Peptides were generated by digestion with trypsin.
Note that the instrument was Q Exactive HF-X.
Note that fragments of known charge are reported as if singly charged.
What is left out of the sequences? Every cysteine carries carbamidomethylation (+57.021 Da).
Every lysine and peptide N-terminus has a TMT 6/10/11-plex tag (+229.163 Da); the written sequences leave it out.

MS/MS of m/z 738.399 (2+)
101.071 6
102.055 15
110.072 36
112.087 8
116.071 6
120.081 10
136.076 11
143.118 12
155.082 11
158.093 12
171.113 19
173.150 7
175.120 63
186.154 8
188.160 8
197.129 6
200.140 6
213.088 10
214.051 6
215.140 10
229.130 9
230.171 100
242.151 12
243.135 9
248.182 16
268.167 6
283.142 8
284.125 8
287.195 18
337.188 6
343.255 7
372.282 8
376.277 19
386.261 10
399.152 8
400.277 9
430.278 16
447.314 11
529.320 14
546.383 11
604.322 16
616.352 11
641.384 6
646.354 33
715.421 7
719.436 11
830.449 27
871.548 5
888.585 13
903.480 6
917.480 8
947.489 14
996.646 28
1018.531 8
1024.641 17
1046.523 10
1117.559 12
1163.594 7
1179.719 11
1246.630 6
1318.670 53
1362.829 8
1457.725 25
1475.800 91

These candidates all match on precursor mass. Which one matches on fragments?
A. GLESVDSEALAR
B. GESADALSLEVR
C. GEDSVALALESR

Option A: GLESVDSEALAR.

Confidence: almost certain
Peak identities:
ion	m/z
immonium E	102.055
immonium R-NH3	112.087
y1-NH3	158.093
y1	175.120
y2-NH3	229.130
cleaved tag	230.171
b1	287.195
a2	372.282
b2	400.277
y4	430.278
b3	529.320
b4	616.352
y6	646.354
b5	715.421
b6	830.449
b7	917.480
y9	947.489
a8	1018.531
b8	1046.523
b9	1117.559
precursor	1475.800